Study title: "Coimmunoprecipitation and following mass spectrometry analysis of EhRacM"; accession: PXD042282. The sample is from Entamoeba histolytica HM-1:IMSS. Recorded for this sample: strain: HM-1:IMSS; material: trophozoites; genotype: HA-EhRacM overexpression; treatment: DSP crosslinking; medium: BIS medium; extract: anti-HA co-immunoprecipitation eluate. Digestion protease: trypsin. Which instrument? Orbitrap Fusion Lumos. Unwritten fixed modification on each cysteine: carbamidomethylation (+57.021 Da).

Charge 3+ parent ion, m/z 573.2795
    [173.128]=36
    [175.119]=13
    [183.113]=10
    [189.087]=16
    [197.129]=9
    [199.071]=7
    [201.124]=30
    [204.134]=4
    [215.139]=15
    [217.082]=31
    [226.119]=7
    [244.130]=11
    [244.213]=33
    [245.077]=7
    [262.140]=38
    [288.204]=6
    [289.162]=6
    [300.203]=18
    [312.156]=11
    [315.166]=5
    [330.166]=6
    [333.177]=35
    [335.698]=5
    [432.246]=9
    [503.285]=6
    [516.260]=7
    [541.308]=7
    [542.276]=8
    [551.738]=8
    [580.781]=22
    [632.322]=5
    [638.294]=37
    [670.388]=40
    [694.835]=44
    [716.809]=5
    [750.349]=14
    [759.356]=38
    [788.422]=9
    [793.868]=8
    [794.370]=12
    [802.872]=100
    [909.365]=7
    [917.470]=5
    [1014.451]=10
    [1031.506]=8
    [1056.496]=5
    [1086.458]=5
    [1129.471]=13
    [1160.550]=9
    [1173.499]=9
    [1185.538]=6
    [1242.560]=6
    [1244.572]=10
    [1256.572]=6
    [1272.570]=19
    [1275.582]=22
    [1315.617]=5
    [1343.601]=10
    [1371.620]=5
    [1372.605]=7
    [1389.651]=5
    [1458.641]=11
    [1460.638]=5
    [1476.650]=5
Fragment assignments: 173.13 -> a2 | 183.11 -> b2-H2O | 189.09 -> internal-SE-CO | 199.07 -> internal-SE-H2O | 201.12 -> b2 | 217.08 -> internal-SE | 244.13 -> y2-H2O | 245.08 -> internal-DE | 262.14 -> y2 | 312.16 -> b3-H2O | 315.17 -> y3-H2O | 330.17 -> b3 | 333.18 -> y3 | 432.25 -> y4 | 503.29 -> y5 | 516.26 -> y9++ | 580.78 -> y10++ | 632.32 -> y6 | 638.29 -> y11++ | 694.84 -> y12++ | 750.35 -> y13-H2O++ | 759.36 -> y13++ | 788.42 -> y7 | 793.87 -> y14-H2O++ | 794.37 -> y14-H2O++ 13C | 802.87 -> y14++ | 917.47 -> y8 | 1031.51 -> y9 | 1160.55 -> y10 | 1275.58 -> y11
Leading candidate: ISEIDENEREAVADK - 99%
Modifications: none
Chemical formula: C70H116N20O30
Error: +0.0 ppm
Backbone bonds with an ion: 13 of 14
Species: Entamoeba histolytica